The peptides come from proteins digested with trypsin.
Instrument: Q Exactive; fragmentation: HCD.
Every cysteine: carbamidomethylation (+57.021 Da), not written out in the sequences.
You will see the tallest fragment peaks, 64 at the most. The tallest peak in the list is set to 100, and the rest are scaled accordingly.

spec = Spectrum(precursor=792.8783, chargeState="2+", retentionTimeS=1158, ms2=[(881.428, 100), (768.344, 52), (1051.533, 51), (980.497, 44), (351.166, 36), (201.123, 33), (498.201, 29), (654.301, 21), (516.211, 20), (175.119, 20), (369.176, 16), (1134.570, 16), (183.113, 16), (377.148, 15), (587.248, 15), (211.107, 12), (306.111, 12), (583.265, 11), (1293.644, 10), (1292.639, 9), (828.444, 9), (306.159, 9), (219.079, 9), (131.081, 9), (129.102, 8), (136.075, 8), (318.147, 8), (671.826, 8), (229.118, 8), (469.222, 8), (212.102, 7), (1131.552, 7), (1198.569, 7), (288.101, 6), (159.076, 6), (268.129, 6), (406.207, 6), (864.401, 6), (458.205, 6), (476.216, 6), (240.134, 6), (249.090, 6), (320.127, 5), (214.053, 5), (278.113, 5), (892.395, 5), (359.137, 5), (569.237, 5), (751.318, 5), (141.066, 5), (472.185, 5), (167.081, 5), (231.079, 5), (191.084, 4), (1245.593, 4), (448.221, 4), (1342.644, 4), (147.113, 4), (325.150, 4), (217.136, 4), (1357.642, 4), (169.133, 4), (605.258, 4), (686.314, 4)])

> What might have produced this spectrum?
  EVGTM[Oxidation]AVLNANYMR - secure, 99%

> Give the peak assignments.
ion	m/z
int GT-CO	131.08
Imm-Y	136.08
int GT-H2O	141.07
int GT	159.08
y1	175.12
int M[Oxidation]A-CO	191.08
a2	201.12
b2-H2O	211.11
int M[Oxidation]A	219.08
b2	229.12
int TM[Oxidation]-H2O	231.08
int TM[Oxidation]	249.09
b3-H2O	268.13
int NY	278.11
int GTM[Oxidation]-H2O	288.10
int GTM[Oxidation]	306.11
y2	306.16
int M[Oxidation]AV	318.15
int TM[Oxidation]A	320.13
b4-H2O	369.18
int GTM[Oxidation]A	377.15
y3	469.22
b5-H2O	516.21
y4	583.27
b6-H2O	587.25
b6	605.26
y5	654.30
b7-H2O	686.31
y6-NH3	751.32
y6	768.34
y7-NH3	864.40
y7	881.43
y8	980.50
y9	1051.53
y10-CH4SO	1134.57
y10	1198.57
y12-CH4SO	1292.64
y12-CH4SO isotope	1293.64